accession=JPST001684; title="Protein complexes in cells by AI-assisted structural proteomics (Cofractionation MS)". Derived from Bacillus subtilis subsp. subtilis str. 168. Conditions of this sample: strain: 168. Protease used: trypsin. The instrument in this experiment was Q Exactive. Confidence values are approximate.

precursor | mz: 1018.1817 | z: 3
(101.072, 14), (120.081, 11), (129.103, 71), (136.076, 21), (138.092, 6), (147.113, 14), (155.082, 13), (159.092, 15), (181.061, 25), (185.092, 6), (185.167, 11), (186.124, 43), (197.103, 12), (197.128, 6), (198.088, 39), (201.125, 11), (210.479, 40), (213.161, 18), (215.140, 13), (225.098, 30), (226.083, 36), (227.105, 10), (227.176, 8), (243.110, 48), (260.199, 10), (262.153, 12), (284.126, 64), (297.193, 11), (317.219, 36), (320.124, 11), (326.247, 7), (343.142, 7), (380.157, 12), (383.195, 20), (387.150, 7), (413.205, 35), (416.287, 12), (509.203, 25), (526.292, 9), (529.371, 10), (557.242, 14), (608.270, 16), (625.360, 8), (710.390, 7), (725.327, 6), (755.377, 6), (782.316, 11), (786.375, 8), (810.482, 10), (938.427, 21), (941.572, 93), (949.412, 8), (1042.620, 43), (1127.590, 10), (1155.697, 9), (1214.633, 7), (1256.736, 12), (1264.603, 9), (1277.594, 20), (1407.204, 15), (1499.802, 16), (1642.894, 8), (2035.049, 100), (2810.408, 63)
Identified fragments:
m/z 260.199: y2
m/z 317.219: y3
m/z 416.287: y4
m/z 529.371: y5
m/z 941.572: y9
m/z 1042.620: y10
m/z 1155.697: y11
m/z 1256.736: y12
m/z 1642.894: y16
m/z 1127.590: y21(2+)
m/z 1214.633: y22(2+)
m/z 2810.408: y26
m/z 243.110: b2
m/z 949.412: b17(2+)
m/z 225.098: b2-H2O
m/z 226.083: b2-NH3
m/z 380.157: b4-NH3
m/z 509.203: b5-NH3
m/z 608.270: b6-NH3
m/z 782.316: b7-NH3
m/z 1264.603: b11-NH3
m/z 101.072: a1
m/z 155.082: int(PG)
m/z 185.092: int(PS)
m/z 185.167: int(LV-CO)
m/z 186.124: int(GK)
m/z 197.128: int(TL-H2O)
m/z 201.125: int(SL)
m/z 213.161: int(LV)
m/z 215.140: int(TL)
m/z 284.126: int(PGE)
m/z 297.193: int(PAK)
m/z 343.142: int(C[+71.0371]PA)
m/z 383.195: int(PGEV)
m/z 387.150: int(EE[+14.0157]GG)
m/z 413.205: int(PSLD)
m/z 557.242: int(PGEVC[+71.0371])
m/z 625.360: int(PSLDLV)
m/z 755.377: int(PAKWEE[+14.0157])
m/z 159.092: immonium W
Best candidate: QNPGEVC[+71.0371]PAKWEE[+14.0157]GGETLTPSLDLVGKI [15%]; alternatively QNPGEVC[+71.0371]PAKWEEGGE[+14.0157]TLTPSLDLVGKI [15%]; alternatively another sequence or form [70%]
Too few site-determining ions to place the modification firmly.
Neutral mass: 3051.523 Da